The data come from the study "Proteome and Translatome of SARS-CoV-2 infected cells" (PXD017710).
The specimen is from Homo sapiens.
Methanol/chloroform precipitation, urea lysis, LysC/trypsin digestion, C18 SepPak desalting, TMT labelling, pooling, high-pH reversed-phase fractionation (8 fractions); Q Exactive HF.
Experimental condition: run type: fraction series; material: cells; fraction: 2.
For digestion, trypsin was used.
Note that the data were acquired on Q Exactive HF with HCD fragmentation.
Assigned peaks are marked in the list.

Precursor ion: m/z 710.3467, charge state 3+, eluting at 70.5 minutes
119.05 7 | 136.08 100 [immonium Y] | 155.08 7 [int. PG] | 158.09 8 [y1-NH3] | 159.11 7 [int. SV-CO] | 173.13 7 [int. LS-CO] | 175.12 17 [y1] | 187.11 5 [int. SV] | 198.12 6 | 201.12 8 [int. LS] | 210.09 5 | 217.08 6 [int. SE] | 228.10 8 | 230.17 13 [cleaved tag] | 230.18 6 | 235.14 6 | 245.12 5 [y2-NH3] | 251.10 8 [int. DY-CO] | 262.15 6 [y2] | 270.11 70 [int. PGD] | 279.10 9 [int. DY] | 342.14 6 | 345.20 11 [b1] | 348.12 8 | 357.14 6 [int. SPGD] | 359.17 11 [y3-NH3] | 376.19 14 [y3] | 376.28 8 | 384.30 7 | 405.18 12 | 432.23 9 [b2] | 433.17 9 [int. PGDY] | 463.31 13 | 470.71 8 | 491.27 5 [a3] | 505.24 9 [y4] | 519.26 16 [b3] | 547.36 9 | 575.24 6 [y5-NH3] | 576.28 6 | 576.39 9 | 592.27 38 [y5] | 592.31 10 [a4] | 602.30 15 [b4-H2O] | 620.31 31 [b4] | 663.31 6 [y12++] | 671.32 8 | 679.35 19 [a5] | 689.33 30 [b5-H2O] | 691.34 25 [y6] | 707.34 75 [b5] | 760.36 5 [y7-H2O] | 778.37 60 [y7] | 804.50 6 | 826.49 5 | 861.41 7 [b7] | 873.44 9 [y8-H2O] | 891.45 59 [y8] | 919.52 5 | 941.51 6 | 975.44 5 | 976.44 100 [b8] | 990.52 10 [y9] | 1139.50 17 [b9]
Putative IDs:
1. [+229.1629]-DSSTSPGDYVLSVSENSR (firm)
Mods: a TMT 6/10/11-plex tag on the N-terminus
Chemical formula: C85[13C]4H142N23[15N]O36
Calculated monoisotopic mass: 2128.0123 Da
Precursor mass error: +2.8 ppm
Bonds covered: 17 of 17
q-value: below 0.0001
Protein: Adapter molecule crk (CRK, P46108)